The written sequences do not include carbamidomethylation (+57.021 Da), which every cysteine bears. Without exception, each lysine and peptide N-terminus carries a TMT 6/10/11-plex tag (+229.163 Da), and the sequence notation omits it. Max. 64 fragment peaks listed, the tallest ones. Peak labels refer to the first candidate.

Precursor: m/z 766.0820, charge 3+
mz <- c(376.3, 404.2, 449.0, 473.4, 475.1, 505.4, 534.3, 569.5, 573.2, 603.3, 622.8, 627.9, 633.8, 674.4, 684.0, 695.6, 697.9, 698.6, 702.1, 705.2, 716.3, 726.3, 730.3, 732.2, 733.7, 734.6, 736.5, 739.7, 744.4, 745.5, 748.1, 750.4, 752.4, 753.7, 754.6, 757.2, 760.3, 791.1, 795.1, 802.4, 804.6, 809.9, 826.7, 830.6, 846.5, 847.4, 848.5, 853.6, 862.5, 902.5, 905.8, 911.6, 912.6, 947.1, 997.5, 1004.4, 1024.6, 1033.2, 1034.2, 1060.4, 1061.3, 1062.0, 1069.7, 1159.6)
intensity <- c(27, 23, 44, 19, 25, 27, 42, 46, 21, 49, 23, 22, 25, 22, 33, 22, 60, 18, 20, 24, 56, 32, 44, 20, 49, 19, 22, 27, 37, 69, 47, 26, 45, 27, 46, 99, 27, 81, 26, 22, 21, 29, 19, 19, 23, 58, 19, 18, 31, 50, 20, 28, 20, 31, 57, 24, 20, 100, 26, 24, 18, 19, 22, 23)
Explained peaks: y4 404.2; y5 475.1; y6 603.3; y7 716.3; y8 902.5; y10 1159.6; y13 2+ 736.5; b7 2+ 449.0; b8 2+ 505.4; b9 2+ 569.5; b10 2+ 633.8; b11 2+ 697.9; b12 2+ 791.1; b13 2+ 847.4; b14 2+ 911.6; b15 2+ 947.1; b17 2+ 1033.2; b18 2+ 1062.0; parent-H2O 3+ 760.3
Leading candidate: RPSAALALQEQWLQAGN[Deamidated]GR
Estimated confidence: fairly high
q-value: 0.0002; From protein: Triple functional domain protein (TRIO, O75962); Species: Homo sapiens; Observed mass: 2295.224 Da

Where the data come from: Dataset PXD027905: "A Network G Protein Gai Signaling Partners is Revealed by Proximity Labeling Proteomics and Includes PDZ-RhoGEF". Species: Homo sapiens. The proteins were cleaved with trypsin. Instrument: Orbitrap Fusion; fragmentation: CID. Expect fragment mass errors of up to 0.5 m/z.